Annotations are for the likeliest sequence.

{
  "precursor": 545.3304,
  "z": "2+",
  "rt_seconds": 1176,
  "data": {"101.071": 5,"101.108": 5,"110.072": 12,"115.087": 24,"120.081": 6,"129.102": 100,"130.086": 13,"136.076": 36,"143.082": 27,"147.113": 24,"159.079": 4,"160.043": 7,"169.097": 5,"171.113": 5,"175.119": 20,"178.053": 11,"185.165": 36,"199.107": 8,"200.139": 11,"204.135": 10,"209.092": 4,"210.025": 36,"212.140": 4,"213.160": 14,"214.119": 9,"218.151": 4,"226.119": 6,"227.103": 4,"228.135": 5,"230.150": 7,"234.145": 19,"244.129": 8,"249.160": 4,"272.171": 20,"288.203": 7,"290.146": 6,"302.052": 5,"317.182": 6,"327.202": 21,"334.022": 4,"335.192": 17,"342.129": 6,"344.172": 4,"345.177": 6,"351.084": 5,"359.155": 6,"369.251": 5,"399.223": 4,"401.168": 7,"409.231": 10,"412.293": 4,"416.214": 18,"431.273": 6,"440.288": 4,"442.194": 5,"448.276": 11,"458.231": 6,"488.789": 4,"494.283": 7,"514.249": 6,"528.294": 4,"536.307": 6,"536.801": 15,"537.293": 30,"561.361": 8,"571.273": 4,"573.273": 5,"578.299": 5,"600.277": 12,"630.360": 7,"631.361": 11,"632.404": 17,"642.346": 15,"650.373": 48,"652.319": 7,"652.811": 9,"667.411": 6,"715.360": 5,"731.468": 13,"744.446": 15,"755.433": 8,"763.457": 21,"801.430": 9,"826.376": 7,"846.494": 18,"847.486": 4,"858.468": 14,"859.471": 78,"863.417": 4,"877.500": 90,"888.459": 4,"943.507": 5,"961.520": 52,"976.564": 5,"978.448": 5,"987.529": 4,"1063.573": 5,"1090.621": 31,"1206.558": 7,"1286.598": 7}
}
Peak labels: [(101.07, "imm. Q"), (110.07, "imm. H"), (175.12, "y1"), (185.17, "a2"), (213.16, "b2"), (272.17, "y2"), (327.20, "b3"), (409.23, "y3"), (412.29, "a4"), (440.29, "b4"), (488.79, "y8^2"), (537.29, "y4"), (650.37, "y5"), (763.46, "y6"), (877.50, "y7"), (976.56, "y8")]
Interpretation: IVNIIQHPR - very strong, 99%
Molecular formula: C49H84N16O12
Calculated monoisotopic mass: 1088.6455 Da
Precursor error: +0.7 ppm
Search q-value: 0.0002
Protein: Ribosomal protein S13p/S18e, putative (ACA1_034540, L8HAU5)
Order not shown by the fragments: none

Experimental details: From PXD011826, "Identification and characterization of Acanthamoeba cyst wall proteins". Species sampled: Acanthamoeba castellanii str. Neff. Recorded for this sample: strain: Neff; material: purified mature cyst walls. Proteins were cut into peptides with trypsin.